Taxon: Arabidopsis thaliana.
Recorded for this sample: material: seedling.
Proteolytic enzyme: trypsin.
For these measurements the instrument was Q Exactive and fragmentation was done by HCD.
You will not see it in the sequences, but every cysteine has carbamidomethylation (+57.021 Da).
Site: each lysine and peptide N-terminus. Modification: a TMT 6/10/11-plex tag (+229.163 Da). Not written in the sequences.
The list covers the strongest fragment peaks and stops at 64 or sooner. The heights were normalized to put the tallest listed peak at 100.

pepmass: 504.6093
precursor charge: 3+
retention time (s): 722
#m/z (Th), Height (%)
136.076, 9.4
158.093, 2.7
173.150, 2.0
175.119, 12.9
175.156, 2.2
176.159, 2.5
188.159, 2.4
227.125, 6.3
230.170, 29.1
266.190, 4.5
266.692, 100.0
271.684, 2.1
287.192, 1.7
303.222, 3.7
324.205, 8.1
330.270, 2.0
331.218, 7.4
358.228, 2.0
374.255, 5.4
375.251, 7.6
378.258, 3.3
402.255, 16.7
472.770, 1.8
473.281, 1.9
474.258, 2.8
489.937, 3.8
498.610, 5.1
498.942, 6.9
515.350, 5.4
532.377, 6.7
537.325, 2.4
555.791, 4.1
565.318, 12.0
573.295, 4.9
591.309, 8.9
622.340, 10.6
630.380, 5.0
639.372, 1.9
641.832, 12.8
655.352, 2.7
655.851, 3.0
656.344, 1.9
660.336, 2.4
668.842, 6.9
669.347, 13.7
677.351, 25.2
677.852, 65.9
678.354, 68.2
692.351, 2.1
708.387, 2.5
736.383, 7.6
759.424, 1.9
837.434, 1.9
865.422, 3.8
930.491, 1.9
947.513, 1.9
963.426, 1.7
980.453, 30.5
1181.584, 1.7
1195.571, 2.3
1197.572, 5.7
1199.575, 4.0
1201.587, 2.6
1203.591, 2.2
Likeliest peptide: TAYGNEDKR
How sure: 99%
Marked peaks:
y1: 175.12
y2: 532.38
y2(2+): 266.69
y3(2+): 324.21
y6: 947.51
y6(2+): 474.26
y7(2+): 555.79
y8(2+): 591.31
b1: 331.22
b2: 402.26
b3: 565.32
b4: 622.34
b5: 736.38
b6: 865.42
b7: 980.45
y1-NH3: 158.09
y2-NH3: 515.35
y3-NH3: 630.38
y4-NH3: 759.42
y6-NH3: 930.49
b7-NH3: 963.43
a1: 303.22
a3: 537.33
a5: 708.39
a6: 837.43
precursor-H2O(3+): 498.61
precursor-NH3(3+): 498.94
imm Y: 136.08
cleaved tag: 230.17